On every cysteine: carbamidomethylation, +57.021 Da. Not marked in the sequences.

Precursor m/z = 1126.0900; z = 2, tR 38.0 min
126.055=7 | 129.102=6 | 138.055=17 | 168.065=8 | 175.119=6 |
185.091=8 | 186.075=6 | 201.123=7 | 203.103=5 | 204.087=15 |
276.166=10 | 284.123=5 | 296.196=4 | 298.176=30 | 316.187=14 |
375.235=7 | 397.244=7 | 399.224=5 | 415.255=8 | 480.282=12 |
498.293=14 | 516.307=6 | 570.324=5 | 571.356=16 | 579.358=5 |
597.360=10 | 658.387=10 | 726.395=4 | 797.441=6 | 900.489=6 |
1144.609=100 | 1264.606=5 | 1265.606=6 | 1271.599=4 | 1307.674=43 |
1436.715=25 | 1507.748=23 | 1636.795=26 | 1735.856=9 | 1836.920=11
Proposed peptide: TTLVTVEAEYPFNQSPVVTR
Assignment confidence: very high
Other candidates: nothing close
PTMs: none
Elemental formula: C101H159N25O33
Share of listed intensity explained: 80%
Bond coverage: 15 of 19
Protein match: Secreted Ly-6/uPAR-related protein 1 (SLURP1, P55000)
Position in protein: 52-71
Annotated peaks:
ion	m/z
y(1)	175.12
b(2)-18	185.09
internal VT	201.12
b(2)	203.10
y(2)	276.17
internal PVV	296.20
b(3)-18	298.18
b(3)	316.19
y(3)	375.24
b(4)-18	397.24
b(4)	415.26
b(5)-18	498.29
b(5)	516.31
y(5)	571.36
b(6)-18	597.36
y(6)	658.39
b(7)-18	726.40
b(8)-18	797.44
y(8)	900.49
y(10)	1144.61
y(11)	1307.67
y(12)	1436.72
y(13)	1507.75
y(14)	1636.80
y(15)	1735.86
y(16)	1836.92

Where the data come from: Sample: Homo sapiens. Recorded for this sample: material: urine; clinical group: healthy; extract: protein fraction (ultrafiltration retentate, digested); fraction: fraction 3-5; method: LC-MS/MS, Q Exactive. Ions fragmented via HCD.